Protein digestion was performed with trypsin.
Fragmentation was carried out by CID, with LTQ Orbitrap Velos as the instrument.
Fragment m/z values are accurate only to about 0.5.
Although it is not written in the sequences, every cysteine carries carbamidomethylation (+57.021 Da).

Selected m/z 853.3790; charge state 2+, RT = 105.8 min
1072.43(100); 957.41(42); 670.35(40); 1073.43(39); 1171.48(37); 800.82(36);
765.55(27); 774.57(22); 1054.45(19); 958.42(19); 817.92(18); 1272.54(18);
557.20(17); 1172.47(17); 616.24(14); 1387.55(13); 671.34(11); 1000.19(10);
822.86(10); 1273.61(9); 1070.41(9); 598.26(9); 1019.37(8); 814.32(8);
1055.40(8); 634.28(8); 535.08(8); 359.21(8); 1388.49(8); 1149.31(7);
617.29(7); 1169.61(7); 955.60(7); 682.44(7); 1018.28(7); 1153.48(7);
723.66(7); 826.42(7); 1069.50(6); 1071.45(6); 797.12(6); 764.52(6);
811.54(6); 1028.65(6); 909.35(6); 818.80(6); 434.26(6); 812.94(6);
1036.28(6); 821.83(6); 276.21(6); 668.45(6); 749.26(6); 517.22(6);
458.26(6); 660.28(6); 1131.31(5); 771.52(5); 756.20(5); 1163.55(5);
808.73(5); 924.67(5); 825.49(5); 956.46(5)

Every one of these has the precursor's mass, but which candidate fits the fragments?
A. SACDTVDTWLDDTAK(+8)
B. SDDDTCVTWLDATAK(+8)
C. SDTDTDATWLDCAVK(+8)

Result: A, SACDTVDTWLDDTAK(+8). Matched b and y ion counts: 14 for A, 4 for B and 2 for C.

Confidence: 99%
Ions assigned:
y9	1072.43
y8	957.41
y6	670.35
y9 M+1	1073.43
y10	1171.48
y14-H2O^2	800.82
y13^2	774.57
y9-H2O	1054.45
y8 M+1	958.42
y11	1272.54
y5	557.20
y10 M+1	1172.47
b6-H2O	616.24
y12	1387.55
y6 M+1	671.34
y11 M+1	1273.61
b6	634.28
b5	535.08
y12 M+1	1388.49
b10	1149.31
b6-H2O M+1	617.29
b9-H2O	1018.28
y10-H2O	1153.48
b9	1036.28
b7	749.26
b5-H2O	517.22